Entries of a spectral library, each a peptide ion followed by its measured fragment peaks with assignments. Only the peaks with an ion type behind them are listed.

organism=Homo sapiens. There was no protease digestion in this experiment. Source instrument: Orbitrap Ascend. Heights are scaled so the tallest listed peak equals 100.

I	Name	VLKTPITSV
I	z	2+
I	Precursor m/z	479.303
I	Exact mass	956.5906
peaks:
(118.086 m/z, 27) (y1)
(185.165 m/z, 51) (a2)
(187.108 m/z, 19) (y2-18)
(205.118 m/z, 100) (y2)
(516.305 m/z, 21) (y5)
(735.477 m/z, 20) (b7-18)
(745.445 m/z, 94) (y7)
(840.517 m/z, 22) (b8)
(858.530 m/z, 38) (y8)
//
Confidence: almost certain

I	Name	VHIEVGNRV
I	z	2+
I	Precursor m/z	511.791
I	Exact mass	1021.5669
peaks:
(110.071 m/z, 10) (imm H)
(209.140 m/z, 6) (a2)
(223.155 m/z, 3) (internal HI-28)
(237.135 m/z, 47) (b2)
(251.150 m/z, 3) (internal HI)
(350.219 m/z, 14) (b3)
(445.252 m/z, 8) (y4)
(479.262 m/z, 4) (b4)
(544.321 m/z, 12) (y5)
(578.329 m/z, 3) (b5)
(655.353 m/z, 2) (y6-18)
(673.363 m/z, 42) (y6)
(769.422 m/z, 1) (y7-17)
(786.447 m/z, 100) (y7)
(923.510 m/z, 57) (y8)
(1022.574 m/z, 65) (precursor)
//
Confidence: almost certain

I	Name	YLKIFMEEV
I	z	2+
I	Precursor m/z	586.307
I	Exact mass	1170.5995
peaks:
(118.086 m/z, 9) (y1)
(120.081 m/z, 61) (imm F)
(136.076 m/z, 100) (imm Y)
(229.118 m/z, 33) (y2-18)
(249.160 m/z, 31) (a2)
(796.438 m/z, 10) (b6)
(895.462 m/z, 18) (y7)
(908.451 m/z, 9) (b7-17)
(925.482 m/z, 17) (b7)
(1054.527 m/z, 14) (b8)
//
Confidence: almost certain

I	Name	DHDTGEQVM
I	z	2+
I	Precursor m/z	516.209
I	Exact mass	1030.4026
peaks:
(110.071 m/z, 6) (imm H)
(150.058 m/z, 18) (y1)
(249.127 m/z, 11) (y2)
(253.093 m/z, 7) (b2)
(328.119 m/z, 5) (b6^2)
(368.120 m/z, 6) (b3)
(392.149 m/z, 3) (b7^2)
(469.168 m/z, 7) (b4)
(508.177 m/z, 2) (b5-18)
(526.190 m/z, 8) (b5)
(627.238 m/z, 2) (a6)
(637.222 m/z, 3) (b6-18)
(655.232 m/z, 37) (b6)
(755.296 m/z, 4) (a7)
(765.280 m/z, 10) (b7-18)
(783.291 m/z, 100) (b7)
(854.364 m/z, 6) (a8)
(864.348 m/z, 2) (b8-18)
(865.341 m/z, 5) (b8-17)
(882.359 m/z, 29) (b8)
//
Confidence: almost certain

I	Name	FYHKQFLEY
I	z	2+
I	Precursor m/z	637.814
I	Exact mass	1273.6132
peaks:
(110.071 m/z, 10) (imm H)
(120.081 m/z, 30) (imm F)
(136.076 m/z, 28) (imm Y)
(182.081 m/z, 18) (y1)
(215.139 m/z, 11) (internal LE-28)
(243.134 m/z, 9) (internal LE)
(283.145 m/z, 19) (a2)
(293.114 m/z, 47) (y2-18)
(448.198 m/z, 18) (b3)
(564.279 m/z, 17) (y8^2)
(827.431 m/z, 11) (y6)
(851.416 m/z, 12) (b6)
(964.496 m/z, 100) (b7)
(1065.556 m/z, 26) (a8)
(1093.546 m/z, 64) (b8)
//
Confidence: almost certain

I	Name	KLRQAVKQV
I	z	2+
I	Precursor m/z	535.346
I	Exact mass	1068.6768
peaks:
(229.118 m/z, 4) (y2-17)
(467.801 m/z, 4) (b8-18^2)
(526.340 m/z, 3) (b4)
(526.836 m/z, 7) (precursor-17^2)
(668.455 m/z, 4) (a6)
(696.453 m/z, 4) (b6)
(824.545 m/z, 16) (b7)
(952.605 m/z, 24) (b8)
(1069.685 m/z, 100) (precursor)
//
Confidence: almost certain